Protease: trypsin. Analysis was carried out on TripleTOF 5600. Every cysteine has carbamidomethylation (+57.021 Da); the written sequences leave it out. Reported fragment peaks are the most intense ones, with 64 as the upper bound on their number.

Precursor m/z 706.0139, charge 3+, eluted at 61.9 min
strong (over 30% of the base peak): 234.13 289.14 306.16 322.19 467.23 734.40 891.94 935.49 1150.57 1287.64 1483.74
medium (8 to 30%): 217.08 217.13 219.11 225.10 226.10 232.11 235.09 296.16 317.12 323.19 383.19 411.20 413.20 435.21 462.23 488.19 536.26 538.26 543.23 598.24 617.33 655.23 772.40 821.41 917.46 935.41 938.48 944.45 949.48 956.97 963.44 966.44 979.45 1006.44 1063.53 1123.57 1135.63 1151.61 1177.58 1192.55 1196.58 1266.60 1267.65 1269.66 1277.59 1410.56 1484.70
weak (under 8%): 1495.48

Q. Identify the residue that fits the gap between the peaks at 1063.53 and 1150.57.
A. The observed gap, 87.04, agrees with the residue mass of serine (S), 87.03.

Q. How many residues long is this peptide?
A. 18 residues long.

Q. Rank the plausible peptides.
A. WFNGQPVHSELSPVTDFR (0.99)

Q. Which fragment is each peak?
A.
219.11,y3++
306.16,a2+
322.19,y2+
413.20,int(PVTD)
488.19,b4-NH3+
538.26,y4+
821.41,y7+
891.94,y16++
917.46,y8-NH3+
956.97,y17-NH3++
966.44,b8+
1063.53,y9+
1150.57,y10+
1277.59,b11-H2O+
1287.64,y11+
1483.74,y13+

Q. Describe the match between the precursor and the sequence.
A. m/z calculated: 706.0131. Resulting error: +1.2 ppm.

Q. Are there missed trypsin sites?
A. The peptide contains none.